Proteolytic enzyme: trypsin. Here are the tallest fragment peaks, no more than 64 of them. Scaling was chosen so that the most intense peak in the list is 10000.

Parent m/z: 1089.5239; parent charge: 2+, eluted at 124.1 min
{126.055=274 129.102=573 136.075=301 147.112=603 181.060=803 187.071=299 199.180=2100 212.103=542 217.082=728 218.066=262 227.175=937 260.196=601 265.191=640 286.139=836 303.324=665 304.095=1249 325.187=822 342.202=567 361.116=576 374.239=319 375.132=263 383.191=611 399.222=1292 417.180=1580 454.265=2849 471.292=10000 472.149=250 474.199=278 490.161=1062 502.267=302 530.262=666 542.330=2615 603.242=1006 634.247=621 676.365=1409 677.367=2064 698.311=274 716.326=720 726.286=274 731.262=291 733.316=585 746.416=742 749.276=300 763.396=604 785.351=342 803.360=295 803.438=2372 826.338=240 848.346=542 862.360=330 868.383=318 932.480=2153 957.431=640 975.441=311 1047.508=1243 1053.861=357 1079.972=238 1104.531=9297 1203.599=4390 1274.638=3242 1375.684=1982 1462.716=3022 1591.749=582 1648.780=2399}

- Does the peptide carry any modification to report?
  None to report.

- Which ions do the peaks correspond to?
  129.10 -> y1-H2O | 147.11 -> y1 | 187.07 -> internal GE | 199.18 -> a2 | 212.10 -> internal PN | 217.08 -> internal ES | 227.18 -> b2 | 260.20 -> y2 | 286.14 -> internal IDG | 304.10 -> internal DGM | 325.19 -> internal PNL | 342.20 -> b3 | 361.12 -> internal DGMG | 374.24 -> y3 | 375.13 -> internal GMGE | 399.22 -> b4 | 417.18 -> internal IDGM | 454.27 -> y4-NH3 | 471.29 -> y4 | 502.27 -> a5 | 530.26 -> b5 | 542.33 -> y5 | 698.31 -> b7-H2O | 716.33 -> b7 | 746.42 -> y7 | 785.35 -> b8-H2O | 803.36 -> b8 | 803.44 -> y8 | 932.48 -> y9 | 957.43 -> b10-H2O | 975.44 -> b10 | 1047.51 -> y10 | 1104.53 -> y11 | 1203.60 -> y12 | 1274.64 -> y13 | 1375.68 -> y14 | 1462.72 -> y15 | 1591.75 -> y16 | 1648.78 -> y17

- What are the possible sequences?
  IIDGMGESTAVGDEGGFAPNLK
P(correct): 99%

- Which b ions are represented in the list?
  b2, b3, b4, b5, b7, b8 and b10.

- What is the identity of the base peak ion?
  m/z 471.292: y4, the last 4 residues (PNLK), charge 1+.

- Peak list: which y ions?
  y1, y2, y3, y4, y5, y7, y8, y9, y10, y11, y12, y13, y14, y15, y16 and y17.

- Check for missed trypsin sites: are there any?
  Zero.